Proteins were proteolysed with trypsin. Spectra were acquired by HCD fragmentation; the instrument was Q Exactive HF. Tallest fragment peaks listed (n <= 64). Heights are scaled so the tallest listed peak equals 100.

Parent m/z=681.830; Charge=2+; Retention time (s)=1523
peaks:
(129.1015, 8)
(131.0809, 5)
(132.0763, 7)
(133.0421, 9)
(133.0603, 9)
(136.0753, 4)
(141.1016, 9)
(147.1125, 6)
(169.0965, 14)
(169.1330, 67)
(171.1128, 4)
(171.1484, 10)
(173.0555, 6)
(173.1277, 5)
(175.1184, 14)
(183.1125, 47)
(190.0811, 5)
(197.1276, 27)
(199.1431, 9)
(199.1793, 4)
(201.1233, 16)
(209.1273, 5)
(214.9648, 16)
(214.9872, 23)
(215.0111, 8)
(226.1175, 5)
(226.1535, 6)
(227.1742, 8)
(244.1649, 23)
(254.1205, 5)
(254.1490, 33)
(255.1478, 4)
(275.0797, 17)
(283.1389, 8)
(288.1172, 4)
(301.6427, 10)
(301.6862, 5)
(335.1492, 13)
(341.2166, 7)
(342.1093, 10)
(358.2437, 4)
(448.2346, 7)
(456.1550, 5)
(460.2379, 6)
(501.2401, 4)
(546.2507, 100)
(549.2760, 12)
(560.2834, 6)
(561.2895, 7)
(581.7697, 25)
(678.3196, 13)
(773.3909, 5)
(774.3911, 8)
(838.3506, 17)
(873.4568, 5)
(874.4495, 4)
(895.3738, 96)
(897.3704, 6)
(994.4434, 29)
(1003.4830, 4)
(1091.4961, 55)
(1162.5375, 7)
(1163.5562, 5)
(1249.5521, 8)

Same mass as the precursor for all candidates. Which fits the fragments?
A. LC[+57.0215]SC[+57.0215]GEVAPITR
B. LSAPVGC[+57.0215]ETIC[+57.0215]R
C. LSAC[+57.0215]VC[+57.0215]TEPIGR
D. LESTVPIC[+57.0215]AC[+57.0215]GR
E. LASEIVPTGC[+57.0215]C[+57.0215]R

Choice B (LSAPVGC[+57.0215]ETIC[+57.0215]R). Matched b and y ions stand at 2 for A, 14 for B, 7 for C, 2 for D and 5 for E.

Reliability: secure
Matched peaks:
| m/z | ion |
|---|---|
| 133.0421 | imm(C(cam)) |
| 141.1016 | internal-AP-CO |
| 169.0965 | internal-AP |
| 169.1330 | internal-PV-CO |
| 173.1277 | a2 |
| 175.1184 | y1 |
| 183.1125 | b2-H2O |
| 197.1276 | internal-PV |
| 201.1233 | b2 |
| 244.1649 | a3 |
| 254.1490 | b3-H2O |
| 335.1492 | y2 |
| 448.2346 | y3 |
| 546.2507 | y9²⁺ |
| 549.2760 | y4 |
| 581.7697 | y10²⁺ |
| 678.3196 | y5 |
| 838.3506 | y6 |
| 895.3738 | y7 |
| 994.4434 | y8 |
| 1091.4961 | y9 |
| 1162.5375 | y10 |
| 1249.5521 | y11 |